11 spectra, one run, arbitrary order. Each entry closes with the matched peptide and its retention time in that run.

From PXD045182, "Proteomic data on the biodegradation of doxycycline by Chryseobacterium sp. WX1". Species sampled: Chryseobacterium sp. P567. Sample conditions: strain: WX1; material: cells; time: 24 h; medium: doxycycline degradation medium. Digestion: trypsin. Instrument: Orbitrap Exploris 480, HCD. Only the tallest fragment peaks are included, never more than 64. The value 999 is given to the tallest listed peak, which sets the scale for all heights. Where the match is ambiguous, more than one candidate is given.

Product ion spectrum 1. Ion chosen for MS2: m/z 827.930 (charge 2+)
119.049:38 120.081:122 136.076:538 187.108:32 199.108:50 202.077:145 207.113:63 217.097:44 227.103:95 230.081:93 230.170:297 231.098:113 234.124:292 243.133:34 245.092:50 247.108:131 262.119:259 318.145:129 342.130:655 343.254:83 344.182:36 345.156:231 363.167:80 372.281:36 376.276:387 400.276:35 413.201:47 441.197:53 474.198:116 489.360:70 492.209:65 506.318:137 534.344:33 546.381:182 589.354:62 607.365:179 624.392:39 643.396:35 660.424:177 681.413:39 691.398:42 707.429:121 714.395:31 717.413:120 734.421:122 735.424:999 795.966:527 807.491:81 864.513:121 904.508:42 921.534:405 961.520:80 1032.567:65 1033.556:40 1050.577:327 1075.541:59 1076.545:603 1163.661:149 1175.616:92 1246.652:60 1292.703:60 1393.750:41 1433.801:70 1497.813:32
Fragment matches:
ion	m/z
y1 +K[+229.1629]	376.276
y2 +I	489.360
y3 +G	546.381
y4 +N	660.424
y5 +F	807.491
y6 +G	864.513
y7 +G	921.534
y8 +E	1050.577
y9 +I	1163.661
y10 +E	1292.703
y11 +T	1393.750
b2 +NF	262.119
b3 +T	363.167
b4 +E	492.209
y4-NH3	643.396
y7-NH3	904.508
y8-H2O	1032.567
y8-NH3	1033.556
b2-NH3	245.092
b3-H2O	345.156
b4-H2O	474.198
a2	234.124
int TEI	344.182
immonium F	120.081
whole tag	230.170
Sequence: NFTEIEGGFNGIK[+229.1629], 0.90
RT: 32.9 min

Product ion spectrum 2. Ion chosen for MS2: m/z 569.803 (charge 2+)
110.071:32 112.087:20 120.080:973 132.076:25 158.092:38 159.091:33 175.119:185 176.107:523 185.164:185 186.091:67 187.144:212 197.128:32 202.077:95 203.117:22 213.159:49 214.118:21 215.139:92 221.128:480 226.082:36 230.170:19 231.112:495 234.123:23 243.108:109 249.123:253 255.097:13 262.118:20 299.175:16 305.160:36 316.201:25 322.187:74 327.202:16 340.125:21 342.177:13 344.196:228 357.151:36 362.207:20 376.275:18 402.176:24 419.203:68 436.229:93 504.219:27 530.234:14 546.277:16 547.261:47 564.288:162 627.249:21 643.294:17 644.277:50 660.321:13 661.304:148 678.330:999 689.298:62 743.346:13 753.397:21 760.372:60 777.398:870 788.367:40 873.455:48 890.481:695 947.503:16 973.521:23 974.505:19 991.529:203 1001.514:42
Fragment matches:
ion	m/z
y1 +R	175.119
y2 +F	322.187
y3 +N	436.229
y4 +Q	564.288
y5 +N	678.330
y6 +V	777.398
y7 +L	890.481
y8 +T	991.529
b2 +FT	249.123
b3 +L	362.207
y1-NH3	158.092
y2-NH3	305.160
y3-NH3	419.203
y4-H2O	546.277
y4-NH3	547.261
y5-NH3	661.304
y6-NH3	760.372
y7-NH3	873.455
y8-H2O	973.521
y8-NH3	974.505
b2-H2O	231.112
b3-H2O	344.196
a2	221.128
int LV-CO	185.164
int TL-CO	187.144
int TL-H2O	197.128
int LV	213.159
int VN	214.118
int TL	215.139
int NF-CO	234.123
int NQ	243.108
int NF	262.118
int LVN	327.202
int VNQ	342.177
int NQN	357.151
int NQNF	504.219
immonium R-NH3	112.087
immonium F	120.080
Sequence: FTLVNQNFR, 0.99
RT: 26.8 min

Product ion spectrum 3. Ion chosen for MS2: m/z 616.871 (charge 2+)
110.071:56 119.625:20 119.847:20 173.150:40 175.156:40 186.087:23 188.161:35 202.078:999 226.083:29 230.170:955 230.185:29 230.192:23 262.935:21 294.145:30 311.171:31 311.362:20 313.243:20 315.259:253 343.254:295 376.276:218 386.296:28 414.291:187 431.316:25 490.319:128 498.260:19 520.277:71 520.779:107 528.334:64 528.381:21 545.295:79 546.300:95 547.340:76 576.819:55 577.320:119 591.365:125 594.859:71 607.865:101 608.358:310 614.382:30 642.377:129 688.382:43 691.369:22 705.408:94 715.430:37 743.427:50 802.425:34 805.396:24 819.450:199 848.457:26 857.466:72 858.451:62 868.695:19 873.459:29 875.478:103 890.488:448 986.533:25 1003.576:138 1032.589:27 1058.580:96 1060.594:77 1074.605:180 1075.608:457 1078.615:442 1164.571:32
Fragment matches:
ion	m/z
y1 +K[+229.1629]	376.276
y2 +N	490.319
y3 +T	591.365
y4 +N	705.408
y5 +N	819.450
y6 +A	890.488
b1 +[+229.1629]-I	343.254
b2 +A	414.291
b3 +N	528.334
b4 +N	642.377
b5 +T	743.427
b6 +N	857.466
y4-NH3	688.382
y5-NH3	802.425
y6-NH3	873.459
a1	315.259
a2	386.296
a4	614.382
a5	715.430
precursor-H2O^2+	607.865
precursor-NH3^2+	608.358
whole tag	230.170
Sequence: [+229.1629]-IANNTNK[+229.1629], 0.99
RT: 15.6 min

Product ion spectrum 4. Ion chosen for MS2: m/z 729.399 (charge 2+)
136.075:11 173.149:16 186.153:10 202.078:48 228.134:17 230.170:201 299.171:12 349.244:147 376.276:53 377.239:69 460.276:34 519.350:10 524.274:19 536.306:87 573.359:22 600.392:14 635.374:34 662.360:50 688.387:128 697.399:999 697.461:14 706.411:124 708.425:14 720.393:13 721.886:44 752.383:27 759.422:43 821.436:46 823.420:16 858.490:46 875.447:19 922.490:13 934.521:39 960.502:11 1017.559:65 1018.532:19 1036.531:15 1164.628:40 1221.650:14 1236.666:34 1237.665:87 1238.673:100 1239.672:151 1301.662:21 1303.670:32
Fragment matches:
ion	m/z
y1 +K[+229.1629]	376.276
y2 +C[+57.0215]	536.306
y3 +V	635.374
y4 +A	706.411
y5 +D	821.436
y6 +L	934.521
b1 +[+229.1629]-F	377.239
b2 +M[+15.9949]	524.274
b4 +LD	752.383
b5 +A	823.420
b6 +V	922.490
y7-CH4SO	1017.559
b2-CH4SO	460.276
b3-CH4SO	573.359
b4-CH4SO	688.387
b5-CH4SO	759.422
b6-CH4SO	858.490
a1	349.244
precursor-CH4SO^2+	697.399
precursor-H2O^2+	720.393
whole tag	230.170
Sequence: [+229.1629]-FM[+15.9949]LDAVC[+57.0215]K[+229.1629], 0.99
RT: 33.3 min

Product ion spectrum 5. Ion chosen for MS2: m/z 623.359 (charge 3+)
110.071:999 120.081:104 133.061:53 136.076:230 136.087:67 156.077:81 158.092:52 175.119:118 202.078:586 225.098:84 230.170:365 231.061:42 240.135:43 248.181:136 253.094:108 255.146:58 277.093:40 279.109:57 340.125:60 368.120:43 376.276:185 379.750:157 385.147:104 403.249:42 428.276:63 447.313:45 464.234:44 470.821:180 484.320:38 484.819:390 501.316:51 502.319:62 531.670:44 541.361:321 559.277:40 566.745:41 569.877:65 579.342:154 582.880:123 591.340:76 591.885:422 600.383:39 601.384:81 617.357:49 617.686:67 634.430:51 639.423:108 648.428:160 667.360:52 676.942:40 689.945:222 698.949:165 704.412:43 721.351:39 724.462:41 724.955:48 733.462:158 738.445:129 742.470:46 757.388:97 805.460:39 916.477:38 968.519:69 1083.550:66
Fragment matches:
ion	m/z
y1 +N	133.061
y3 +HD	385.147
b3^2+ +[+229.1629]-GK[+229.1629]N	379.750
b4^2+ +P	428.276
b5^2+ +I	484.819
b6^2+ +I	541.361
b7^2+ +T	591.885
b8^2+ +L	648.428
b9^2+ +T	698.949
b10^2+ +S	742.470
y2-NH3	231.061
y3-NH3	368.120
b7-H2O^2+	582.880
b8-H2O^2+	639.423
b9-H2O^2+	689.945
b10-H2O^2+	733.462
precursor-H2O^3+	617.357
precursor-NH3^3+	617.686
int SH	225.098
int HD	253.094
int SHD	340.125
immonium H	110.071
whole tag	230.170
Sequence: [+229.1629]-GK[+229.1629]NPIITLTSHDN, 0.99
RT: 29.8 min

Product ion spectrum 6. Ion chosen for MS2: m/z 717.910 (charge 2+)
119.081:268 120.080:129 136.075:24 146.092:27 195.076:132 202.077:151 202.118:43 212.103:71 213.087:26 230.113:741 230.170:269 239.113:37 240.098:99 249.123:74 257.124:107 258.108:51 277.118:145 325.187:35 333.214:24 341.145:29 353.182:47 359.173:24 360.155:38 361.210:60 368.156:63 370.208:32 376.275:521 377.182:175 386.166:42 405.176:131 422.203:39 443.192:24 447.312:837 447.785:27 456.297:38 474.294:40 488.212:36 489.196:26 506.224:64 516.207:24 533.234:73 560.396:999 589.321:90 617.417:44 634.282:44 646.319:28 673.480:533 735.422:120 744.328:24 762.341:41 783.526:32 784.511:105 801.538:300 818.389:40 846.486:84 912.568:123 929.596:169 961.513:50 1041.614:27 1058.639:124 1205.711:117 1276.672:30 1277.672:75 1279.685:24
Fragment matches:
ion	m/z
y1 +K[+229.1629]	376.275
y2 +A	447.312
y3 +I	560.396
y4 +I	673.480
y5 +Q	801.538
y6 +Q	929.596
y7 +E	1058.639
y8 +F	1205.711
b2 +TQ	230.113
b3 +F	377.182
b4 +E	506.224
b5 +Q	634.282
b6 +Q	762.341
y5-NH3	784.511
y6-NH3	912.568
y7-NH3	1041.614
b2-H2O	212.103
b2-NH3	213.087
b3-H2O	359.173
b3-NH3	360.155
b4-H2O	488.212
b4-NH3	489.196
b6-H2O	744.328
a2	202.118
int EQ-H2O	240.098
int FE-CO	249.123
int QQ	257.124
int EQ	258.108
int FE	277.118
int EQQ-H2O	368.156
int QQI	370.208
int EQQ	386.166
int QFE	405.176
int QFEQ	533.234
immonium F	120.080
whole tag	230.170
Sequence: TQFEQQIIAK[+229.1629], 0.99
RT: 26.9 min

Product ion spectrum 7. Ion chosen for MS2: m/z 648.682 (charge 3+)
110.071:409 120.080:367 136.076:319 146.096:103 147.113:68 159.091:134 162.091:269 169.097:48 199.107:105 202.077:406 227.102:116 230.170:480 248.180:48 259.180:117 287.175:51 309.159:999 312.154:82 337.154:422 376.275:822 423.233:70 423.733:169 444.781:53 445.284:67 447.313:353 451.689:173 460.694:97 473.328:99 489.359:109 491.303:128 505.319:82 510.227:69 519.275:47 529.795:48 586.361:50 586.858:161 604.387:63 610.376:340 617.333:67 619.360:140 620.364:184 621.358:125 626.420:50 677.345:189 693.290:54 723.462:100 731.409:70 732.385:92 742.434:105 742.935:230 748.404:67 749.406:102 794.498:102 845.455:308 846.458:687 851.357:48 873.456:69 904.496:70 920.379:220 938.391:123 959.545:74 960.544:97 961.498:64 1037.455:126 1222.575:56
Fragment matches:
ion	m/z
y1 +K[+229.1629]	376.275
y2 +A	447.313
y3 +Y	610.376
y4 +I	723.462
y5 +A	794.498
b4	693.290
b6 +GT	851.357
b7 +S	938.391
b8 +V	1037.455
b7-H2O	920.379
immonium Y	136.076
whole tag	230.170
Sequence: [+229.1629]-DMGC[+57.0215]GTSVLAIYAK[+229.1629], 0.99
RT: 37.3 min

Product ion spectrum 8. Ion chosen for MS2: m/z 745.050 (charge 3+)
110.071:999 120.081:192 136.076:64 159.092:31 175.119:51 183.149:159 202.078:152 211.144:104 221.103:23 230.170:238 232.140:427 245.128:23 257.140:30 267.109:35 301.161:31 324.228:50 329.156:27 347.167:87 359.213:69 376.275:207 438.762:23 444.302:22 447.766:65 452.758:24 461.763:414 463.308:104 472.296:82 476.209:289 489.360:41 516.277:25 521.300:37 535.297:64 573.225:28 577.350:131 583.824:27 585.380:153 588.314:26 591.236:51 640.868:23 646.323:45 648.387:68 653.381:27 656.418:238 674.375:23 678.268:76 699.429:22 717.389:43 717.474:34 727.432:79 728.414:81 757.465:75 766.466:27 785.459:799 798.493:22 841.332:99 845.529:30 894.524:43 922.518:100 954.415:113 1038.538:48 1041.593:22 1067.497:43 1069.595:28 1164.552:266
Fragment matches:
ion	m/z
y1 +R	175.119
y2 +G	232.140
y3 +N[+0.9840]	347.167
y4 +E	476.209
y5 +N[+0.9840]	591.236
y6 +S	678.268
y7 +Y	841.332
y8 +L	954.415
y9 +I	1067.497
y10 +P	1164.552
b1 +[+229.1629]-E	359.213
b2 +I	472.296
b3 +L	585.380
b4 +A	656.418
b5 +E	785.459
b6 +H	922.518
b6^2+	461.763
b7 +F	1069.595
b7^2+	535.297
b8^2+ +P	583.824
y3-H2O	329.156
y5-H2O	573.225
b6-H2O^2+	452.758
a2	444.302
a5	757.465
a6	894.524
a7	1041.593
int PI-CO	183.149
int PI	211.144
int FP	245.128
int EH	267.109
int PIL	324.228
immonium H	110.071
immonium F	120.081
immonium Y	136.076
whole tag	230.170
Sequence: [+229.1629]-EILAEHFPILYSN[+0.9840]EN[+0.9840]GR, 0.99
RT: 39.2 min

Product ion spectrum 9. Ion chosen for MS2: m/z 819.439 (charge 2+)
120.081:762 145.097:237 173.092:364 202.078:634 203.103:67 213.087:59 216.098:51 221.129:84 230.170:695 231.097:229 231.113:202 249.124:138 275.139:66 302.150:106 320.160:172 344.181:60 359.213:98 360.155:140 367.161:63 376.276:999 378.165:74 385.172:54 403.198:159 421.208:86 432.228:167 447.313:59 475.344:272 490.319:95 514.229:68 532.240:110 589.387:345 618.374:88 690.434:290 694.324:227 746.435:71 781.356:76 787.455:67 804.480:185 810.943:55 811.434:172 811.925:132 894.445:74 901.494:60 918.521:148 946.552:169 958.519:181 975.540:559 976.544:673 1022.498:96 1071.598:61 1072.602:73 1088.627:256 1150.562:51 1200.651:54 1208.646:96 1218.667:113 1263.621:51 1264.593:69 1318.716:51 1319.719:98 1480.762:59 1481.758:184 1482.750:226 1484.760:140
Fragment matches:
ion	m/z
y1 +K[+229.1629]	376.276
y2 +V	475.344
y3 +N	589.387
y4 +T	690.434
y5 +N	804.480
y6 +N	918.521
y7 +G	975.540
y8 +L	1088.627
y10 +TE	1318.716
b2 +TA	173.092
b3 +F	320.160
b4 +T	421.208
y5-NH3	787.455
y6-NH3	901.494
y7-NH3	958.519
y8-NH3	1071.598
y9-NH3	1200.651
b3-H2O	302.150
b4-H2O	403.198
b5-H2O	532.240
a2	145.097
int TE-CO	203.103
int TE-H2O	213.087
int NT	216.098
int FT-CO	221.129
int TE	231.097
int FT-H2O	231.113
int FT	249.124
int TEL	344.181
int FTE-H2O	360.155
int FTE	378.165
immonium F	120.081
whole tag	230.170
y7 iso1	976.544
y8-NH3 iso1	1072.602
Sequence: TAFTELGNNTNVK[+229.1629], 0.99
RT: 25.2 min

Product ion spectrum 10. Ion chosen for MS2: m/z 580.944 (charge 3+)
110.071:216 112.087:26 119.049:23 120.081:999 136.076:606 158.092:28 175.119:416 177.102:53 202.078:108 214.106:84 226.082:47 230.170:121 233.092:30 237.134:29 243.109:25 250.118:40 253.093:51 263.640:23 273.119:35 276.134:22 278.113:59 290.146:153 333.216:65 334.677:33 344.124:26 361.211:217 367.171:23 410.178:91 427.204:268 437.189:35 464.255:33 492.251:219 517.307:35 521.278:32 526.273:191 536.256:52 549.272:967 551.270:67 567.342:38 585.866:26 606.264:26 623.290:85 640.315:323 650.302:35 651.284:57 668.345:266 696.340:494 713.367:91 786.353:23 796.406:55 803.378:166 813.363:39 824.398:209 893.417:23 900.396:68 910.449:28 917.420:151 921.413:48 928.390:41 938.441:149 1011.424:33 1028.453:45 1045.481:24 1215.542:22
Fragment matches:
ion	m/z
y1 +R	175.119
y2 +D	290.146
y3 +H	427.204
y3^2+	214.106
y4 +V	526.273
y4^2+	263.640
y5 +N	640.315
y6 +Y	803.378
y7 +N	917.420
y8 +Q	1045.481
b1 +[+229.1629]-M	361.211
b2 +M	492.251
b3 +G	549.272
b4 +F	696.340
b5 +Q	824.398
b6 +N	938.441
b8 +YN	1215.542
y1-NH3	158.092
y2-NH3	273.119
y3-NH3	410.178
y5-NH3	623.290
y6-NH3	786.353
y7-NH3	900.396
y8-NH3	1028.453
b6-NH3	921.413
a1	333.216
a2	464.255
a3	521.278
a4	668.345
a5	796.406
a6	910.449
int VH	237.134
int QN	243.109
int NY-CO	250.118
int HD	253.093
int FQ	276.134
int NY	278.113
immonium H	110.071
immonium R-NH3	112.087
immonium F	120.081
immonium Y	136.076
whole tag	230.170
Sequence: [+229.1629]-MMGFQNYNVHDR, 0.99
RT: 26.2 min

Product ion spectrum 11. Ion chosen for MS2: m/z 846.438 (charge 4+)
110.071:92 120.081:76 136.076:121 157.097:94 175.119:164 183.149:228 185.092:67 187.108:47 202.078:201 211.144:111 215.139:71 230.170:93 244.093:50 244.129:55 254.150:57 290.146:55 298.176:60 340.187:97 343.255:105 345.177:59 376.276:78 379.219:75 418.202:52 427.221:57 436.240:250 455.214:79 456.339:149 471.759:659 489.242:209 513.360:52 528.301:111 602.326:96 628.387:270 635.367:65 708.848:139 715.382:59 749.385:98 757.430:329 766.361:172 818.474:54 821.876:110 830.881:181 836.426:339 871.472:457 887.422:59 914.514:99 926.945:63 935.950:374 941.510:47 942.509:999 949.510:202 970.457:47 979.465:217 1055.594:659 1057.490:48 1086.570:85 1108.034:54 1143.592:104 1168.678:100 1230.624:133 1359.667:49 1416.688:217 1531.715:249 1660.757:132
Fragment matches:
ion	m/z
y1 +R	175.119
y2 +D	290.146
y3 +Q	418.202
y4 +A	489.242
y5 +I	602.326
y7 +SF	836.426
y8 +L	949.510
y9 +H	1086.570
y10 +G	1143.592
y11 +S	1230.624
y12 +E	1359.667
y13 +G	1416.688
y13^2+	708.848
y14 +N[+0.9840]	1531.715
y14^2+	766.361
y15 +E	1660.757
y15^2+	830.881
y16^2+ +I	887.422
y17^2+ +P	935.950
y18^2+ +S	979.465
y21^2+ +TGV	1108.034
b1 +[+229.1629]-I	343.255
b2 +I	456.339
b3 +G	513.360
b4 +D	628.387
b5 +E	757.430
b6 +N	871.472
b7 +A	942.509
b8 +L	1055.594
b9 +I	1168.678
y15-H2O^2+	821.876
y17-H2O^2+	926.945
y18-H2O^2+	970.457
a7	914.514
int GV	157.097
int PI-CO	183.149
int SP	185.092
int VS	187.108
int PI	211.144
int IT	215.139
int EN	244.093
int GVS	244.129
int SPI	298.176
int PIE	340.187
int TGVS	345.177
int SPIE	427.221
int PIEN[+0.9840]	455.214
immonium H	110.071
immonium F	120.081
whole tag	230.170
Sequence: [+229.1629]-IIGDENALITGVSPIEN[+0.9840]GESGHLSFIAQDR, 0.99
RT: 40.9 min